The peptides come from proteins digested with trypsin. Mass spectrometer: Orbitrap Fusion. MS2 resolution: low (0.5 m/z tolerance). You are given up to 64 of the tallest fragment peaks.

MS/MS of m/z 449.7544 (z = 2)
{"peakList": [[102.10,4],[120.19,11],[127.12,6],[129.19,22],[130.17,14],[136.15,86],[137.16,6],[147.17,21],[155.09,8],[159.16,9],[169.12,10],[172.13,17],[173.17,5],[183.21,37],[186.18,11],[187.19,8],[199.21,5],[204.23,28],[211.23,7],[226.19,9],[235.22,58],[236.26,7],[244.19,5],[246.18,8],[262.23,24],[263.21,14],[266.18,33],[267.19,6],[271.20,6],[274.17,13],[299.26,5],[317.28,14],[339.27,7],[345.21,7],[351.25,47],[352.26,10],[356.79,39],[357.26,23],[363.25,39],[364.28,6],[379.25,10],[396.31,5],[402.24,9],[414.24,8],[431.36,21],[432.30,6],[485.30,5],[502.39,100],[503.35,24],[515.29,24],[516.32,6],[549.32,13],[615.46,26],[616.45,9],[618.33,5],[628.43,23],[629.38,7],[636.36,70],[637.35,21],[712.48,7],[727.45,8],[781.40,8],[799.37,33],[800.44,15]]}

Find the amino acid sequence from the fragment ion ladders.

The precursor sits at m/z 449.7544 with charge 2+, so the neutral mass is 897.494 Da.

y ladder (C-terminus first), start = water + proton (19.018):
y1 147.17: +128.15 = K/Q
y2 204.23: +57.06 = G
y3 317.28: +113.05 = L/I
y4 431.36: +114.08 = N
y5 502.39: +71.03 = A
y6 615.46: +113.07 = L/I
y7 712.48: +97.02 = P
From the last y ion to the intact peptide (MH+): 186.02 = maybe W, or A + D, or E + G, or S + V; order not shown

These steps get as far as <186.02>PLANLG(K/Q), leaving the gaps open. Any L could be I.

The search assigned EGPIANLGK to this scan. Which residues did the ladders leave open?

The gap of 186.02 is EG, calculated 186.064.
Total: 897.492 Da calculated, 897.494 Da from the precursor.

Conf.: 99%
What each peak is:
| m/z | ion |
|---|---|
| 147.17 | y1 |
| 204.23 | y2 |
| 317.28 | y3 |
| 431.36 | y4 |
| 502.39 | y5 |
| 615.46 | y6 |
| 712.48 | y7 |
| 356.79 | y7^2+ |
| 129.19 | y1-H2O |
| 186.18 | y2-H2O |
| 299.26 | y3-H2O |
| 414.24 | y4-NH3 |
| 485.30 | y5-NH3 |
| 169.12 | b2-H2O |
| 266.18 | b3-H2O |
| 379.25 | b4-H2O |
| 102.10 | a1 |
| 159.16 | a2 |
| 432.30 | y4 isotope |
| 503.35 | y5 isotope |
| 616.45 | y6 isotope |